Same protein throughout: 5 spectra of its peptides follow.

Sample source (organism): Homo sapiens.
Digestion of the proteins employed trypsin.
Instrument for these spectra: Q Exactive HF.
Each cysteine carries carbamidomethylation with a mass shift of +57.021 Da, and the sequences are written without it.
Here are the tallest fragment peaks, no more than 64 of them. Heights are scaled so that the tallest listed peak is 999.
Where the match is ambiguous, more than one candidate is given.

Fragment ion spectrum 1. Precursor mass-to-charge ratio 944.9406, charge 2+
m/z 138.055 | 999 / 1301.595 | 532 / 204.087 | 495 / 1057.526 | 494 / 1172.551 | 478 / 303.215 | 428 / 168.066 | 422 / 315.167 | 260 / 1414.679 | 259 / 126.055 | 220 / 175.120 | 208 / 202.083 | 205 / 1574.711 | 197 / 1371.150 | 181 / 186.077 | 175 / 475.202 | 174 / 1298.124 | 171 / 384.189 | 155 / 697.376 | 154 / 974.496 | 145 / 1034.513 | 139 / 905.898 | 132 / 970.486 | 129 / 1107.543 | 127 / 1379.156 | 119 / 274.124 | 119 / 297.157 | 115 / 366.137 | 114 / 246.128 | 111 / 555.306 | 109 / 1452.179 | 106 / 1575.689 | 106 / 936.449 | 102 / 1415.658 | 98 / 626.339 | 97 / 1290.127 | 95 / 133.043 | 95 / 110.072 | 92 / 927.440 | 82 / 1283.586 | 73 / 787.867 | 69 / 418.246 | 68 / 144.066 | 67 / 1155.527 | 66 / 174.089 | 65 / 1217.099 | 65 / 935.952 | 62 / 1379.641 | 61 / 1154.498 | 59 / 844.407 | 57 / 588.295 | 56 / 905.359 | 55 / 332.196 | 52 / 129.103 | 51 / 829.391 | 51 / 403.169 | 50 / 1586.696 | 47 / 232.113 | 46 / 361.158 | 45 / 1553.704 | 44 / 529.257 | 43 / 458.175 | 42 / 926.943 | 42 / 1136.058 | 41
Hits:
  NSLCIEN[+0.9840]SCIAAHDKR	almost certain, 99%
Identified fragments: 110.07 -> immonium H | 133.04 -> immonium C(cam) | 174.09 -> a(2)+ | 175.12 -> y(1)+ | 202.08 -> b(2)+ | 246.13 -> int. LC-CO | 274.12 -> int. LC | 297.16 -> b(3)-H2O+ | 303.22 -> y(2)+ | 315.17 -> b(3)+ | 361.16 -> int. SLC | 403.17 -> int. CIE | 418.25 -> y(3)+ | 458.18 -> b(4)-NH3+ | 475.20 -> b(4)+ | 555.31 -> y(4)+ | 626.34 -> y(5)+ | 697.38 -> y(6)+ | 787.87 -> y(13)++ | 844.41 -> y(14)++ | 970.49 -> y(8)+ | 1057.53 -> y(9)+ | 1155.53 -> y(10)-NH3+ | 1172.55 -> y(10)+ | 1283.59 -> y(11)-H2O+ | 1301.60 -> y(11)+ | 1414.68 -> y(12)+ | 1574.71 -> y(13)+

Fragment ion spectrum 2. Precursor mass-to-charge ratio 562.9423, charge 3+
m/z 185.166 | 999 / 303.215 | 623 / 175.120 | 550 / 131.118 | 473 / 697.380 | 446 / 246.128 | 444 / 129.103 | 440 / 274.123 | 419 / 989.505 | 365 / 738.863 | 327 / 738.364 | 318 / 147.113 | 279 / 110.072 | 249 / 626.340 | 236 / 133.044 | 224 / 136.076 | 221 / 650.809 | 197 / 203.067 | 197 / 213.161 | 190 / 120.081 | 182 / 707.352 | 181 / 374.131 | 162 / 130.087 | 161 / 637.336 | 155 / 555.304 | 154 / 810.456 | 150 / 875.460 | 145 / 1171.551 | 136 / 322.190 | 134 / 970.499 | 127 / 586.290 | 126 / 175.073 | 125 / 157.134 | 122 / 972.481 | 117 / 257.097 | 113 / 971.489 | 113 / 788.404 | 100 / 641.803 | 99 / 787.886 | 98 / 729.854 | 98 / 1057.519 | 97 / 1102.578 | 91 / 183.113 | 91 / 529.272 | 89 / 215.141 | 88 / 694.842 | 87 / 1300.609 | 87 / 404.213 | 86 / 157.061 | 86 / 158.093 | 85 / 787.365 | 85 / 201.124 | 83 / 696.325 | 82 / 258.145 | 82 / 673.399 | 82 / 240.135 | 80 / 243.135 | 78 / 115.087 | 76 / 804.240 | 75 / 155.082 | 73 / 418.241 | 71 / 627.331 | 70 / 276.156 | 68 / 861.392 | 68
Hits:
  LCIENSCIAAHDKR	almost certain, 99%
Identified fragments: 110.07 -> immonium H | 133.04 -> immonium C(cam) | 158.09 -> y(1)-NH3+ | 175.12 -> y(1)+ | 246.13 -> a(2)+ | 274.12 -> b(2)+ | 303.22 -> y(2)+ | 418.24 -> y(3)+ | 529.27 -> y(9)++ | 555.30 -> y(4)+ | 586.29 -> y(10)++ | 626.34 -> y(5)+ | 641.80 -> y(11)-H2O++ | 650.81 -> y(11)++ | 697.38 -> y(6)+ | 707.35 -> y(12)++ | 787.37 -> y(13)++ | 810.46 -> y(7)+ | 970.50 -> y(8)+ | 1057.52 -> y(9)+ | 1171.55 -> y(10)+ | 1300.61 -> y(11)+

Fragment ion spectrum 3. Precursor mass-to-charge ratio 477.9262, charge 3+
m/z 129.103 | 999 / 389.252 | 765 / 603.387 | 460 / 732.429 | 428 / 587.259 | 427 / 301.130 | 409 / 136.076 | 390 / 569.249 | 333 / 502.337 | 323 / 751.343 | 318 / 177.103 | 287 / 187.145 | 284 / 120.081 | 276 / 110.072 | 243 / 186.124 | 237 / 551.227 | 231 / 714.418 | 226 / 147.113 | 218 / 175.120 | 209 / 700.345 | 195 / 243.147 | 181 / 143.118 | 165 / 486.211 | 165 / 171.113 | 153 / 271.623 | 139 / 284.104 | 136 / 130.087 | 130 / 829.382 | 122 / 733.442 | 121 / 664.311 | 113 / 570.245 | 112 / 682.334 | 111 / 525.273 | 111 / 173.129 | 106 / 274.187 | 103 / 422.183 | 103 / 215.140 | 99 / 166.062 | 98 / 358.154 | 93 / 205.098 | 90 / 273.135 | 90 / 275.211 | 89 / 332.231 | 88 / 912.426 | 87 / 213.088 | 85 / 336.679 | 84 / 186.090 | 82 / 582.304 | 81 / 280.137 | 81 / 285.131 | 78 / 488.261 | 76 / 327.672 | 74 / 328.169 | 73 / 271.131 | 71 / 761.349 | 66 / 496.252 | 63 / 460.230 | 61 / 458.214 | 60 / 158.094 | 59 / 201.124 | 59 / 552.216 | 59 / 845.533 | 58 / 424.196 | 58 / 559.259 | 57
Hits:
  YHGQTLETLGGKK	almost certain, 99%
Identified fragments: 110.07 -> immonium H | 129.10 -> y(1)-H2O+ | 130.09 -> y(1)-NH3+ | 136.08 -> immonium Y | 143.12 -> int. LG-CO | 147.11 -> y(1)+ | 158.09 -> int. GQ-CO | 171.11 -> int. LG | 186.09 -> int. GQ | 186.12 -> int. GK | 187.15 -> int. TL-CO | 215.14 -> int. TL | 243.15 -> int. GGK | 273.14 -> a(2)+ | 275.21 -> y(2)+ | 285.13 -> b(5)-H2O++ | 301.13 -> b(2)+ | 332.23 -> y(3)+ | 358.15 -> b(3)+ | 389.25 -> y(4)+ | 424.20 -> int. HGQT | 458.21 -> a(4)+ | 486.21 -> b(4)+ | 502.34 -> y(5)+ | 569.25 -> b(5)-H2O+ | 587.26 -> b(5)+ | 603.39 -> y(6)+ | 682.33 -> b(6)-H2O+ | 700.35 -> b(6)+ | 714.42 -> y(7)-H2O+ | 732.43 -> y(7)+ | 829.38 -> b(7)+ | 912.43 -> b(8)-H2O+

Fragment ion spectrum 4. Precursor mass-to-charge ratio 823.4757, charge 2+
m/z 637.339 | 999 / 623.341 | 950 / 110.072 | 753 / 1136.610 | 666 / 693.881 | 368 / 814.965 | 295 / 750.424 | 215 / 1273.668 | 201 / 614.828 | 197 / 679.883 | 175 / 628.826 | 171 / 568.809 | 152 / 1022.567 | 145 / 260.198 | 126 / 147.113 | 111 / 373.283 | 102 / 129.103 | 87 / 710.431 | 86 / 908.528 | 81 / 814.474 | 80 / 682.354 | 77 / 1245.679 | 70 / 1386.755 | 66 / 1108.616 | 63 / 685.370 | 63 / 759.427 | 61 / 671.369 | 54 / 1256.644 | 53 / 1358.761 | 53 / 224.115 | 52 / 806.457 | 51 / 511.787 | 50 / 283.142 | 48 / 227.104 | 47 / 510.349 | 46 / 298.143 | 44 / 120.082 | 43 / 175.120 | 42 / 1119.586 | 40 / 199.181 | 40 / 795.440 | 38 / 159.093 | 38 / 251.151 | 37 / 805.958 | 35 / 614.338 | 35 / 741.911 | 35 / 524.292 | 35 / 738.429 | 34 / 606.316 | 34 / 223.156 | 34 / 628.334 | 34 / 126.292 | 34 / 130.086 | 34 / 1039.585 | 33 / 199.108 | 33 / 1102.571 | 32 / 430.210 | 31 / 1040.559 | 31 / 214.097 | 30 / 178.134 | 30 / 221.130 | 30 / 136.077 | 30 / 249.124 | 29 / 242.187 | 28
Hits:
  PEALRDLLNNHILK	almost certain, 99%
Identified fragments: 110.07 -> immonium H | 129.10 -> y(1)-H2O+ | 130.09 -> y(1)-NH3+ | 147.11 -> y(1)+ | 199.11 -> a(2)+ | 223.16 -> int. HI-CO | 227.10 -> b(2)+ | 242.19 -> y(2)-H2O+ | 251.15 -> int. HI | 260.20 -> y(2)+ | 298.14 -> b(3)+ | 373.28 -> y(3)+ | 511.79 -> b(9)++ | 568.81 -> b(10)++ | 628.33 -> b(11)-H2O++ | 628.83 -> b(11)-NH3++ | 637.34 -> b(11)++ | 682.35 -> b(6)+ | 685.37 -> b(12)-NH3++ | 693.88 -> b(12)++ | 710.43 -> y(12)++ | 738.43 -> y(6)+ | 741.91 -> b(13)-NH3++ | 750.42 -> b(13)++ | 795.44 -> b(7)+ | 814.47 -> p-H2O++ | 814.97 -> p-NH3++ | 908.53 -> b(8)+ | 1022.57 -> b(9)+ | 1108.62 -> a(10)+ | 1119.59 -> b(10)-NH3+ | 1136.61 -> b(10)+ | 1245.68 -> a(11)+ | 1256.64 -> b(11)-NH3+ | 1273.67 -> b(11)+ | 1358.76 -> a(12)+ | 1386.76 -> b(12)+

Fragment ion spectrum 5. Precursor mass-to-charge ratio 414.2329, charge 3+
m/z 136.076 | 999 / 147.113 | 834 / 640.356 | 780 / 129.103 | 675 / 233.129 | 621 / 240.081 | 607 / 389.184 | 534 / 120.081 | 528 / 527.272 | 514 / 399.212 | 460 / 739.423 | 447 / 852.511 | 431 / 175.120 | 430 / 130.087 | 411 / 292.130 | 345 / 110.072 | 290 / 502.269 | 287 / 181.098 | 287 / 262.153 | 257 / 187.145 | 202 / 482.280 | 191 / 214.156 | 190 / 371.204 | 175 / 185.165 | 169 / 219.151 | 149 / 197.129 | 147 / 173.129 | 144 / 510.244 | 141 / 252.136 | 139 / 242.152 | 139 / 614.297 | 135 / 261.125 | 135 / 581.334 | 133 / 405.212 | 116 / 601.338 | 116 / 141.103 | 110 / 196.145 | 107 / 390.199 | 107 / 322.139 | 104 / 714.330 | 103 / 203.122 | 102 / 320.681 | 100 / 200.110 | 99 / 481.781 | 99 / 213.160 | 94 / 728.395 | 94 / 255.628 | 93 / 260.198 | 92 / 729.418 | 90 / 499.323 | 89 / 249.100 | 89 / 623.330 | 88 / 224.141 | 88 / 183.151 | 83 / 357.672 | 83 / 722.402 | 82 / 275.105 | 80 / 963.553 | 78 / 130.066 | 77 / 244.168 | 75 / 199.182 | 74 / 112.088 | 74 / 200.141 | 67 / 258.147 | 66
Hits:
  PYQLVLQHSR	almost certain, 99%
Identified fragments: 110.07 -> immonium H | 112.09 -> immonium R-NH3 | 136.08 -> immonium Y | 175.12 -> y(1)+ | 185.17 -> int. LV-CO | 200.11 -> y(3)++ | 213.16 -> int. LV | 214.16 -> int. QL-CO | 233.13 -> a(2)+ | 242.15 -> int. QL | 255.63 -> y(4)-NH3++ | 261.13 -> b(2)+ | 262.15 -> y(2)+ | 292.13 -> int. YQ | 320.68 -> y(5)++ | 389.18 -> b(3)+ | 399.21 -> y(3)+ | 405.21 -> int. YQL | 481.78 -> y(8)-H2O++ | 482.28 -> y(8)-NH3++ | 502.27 -> b(4)+ | 510.24 -> y(4)-NH3+ | 527.27 -> y(4)+ | 601.34 -> b(5)+ | 623.33 -> y(5)-NH3+ | 640.36 -> y(5)+ | 722.40 -> y(6)-NH3+ | 739.42 -> y(6)+ | 852.51 -> y(7)+

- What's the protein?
  Transforming growth factor-beta-induced protein ig-h3 (TGFBI, Q15582).

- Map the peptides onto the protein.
  PYQLVLQHSR (29-38), PEALRDLLNNHILK (300-313), YHGQTLETLGGKK (450-462), NSLCIENSCIAAHDKR (470-485), LCIENSCIAAHDKR (472-485).

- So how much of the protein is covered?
  53/683 residues (8%).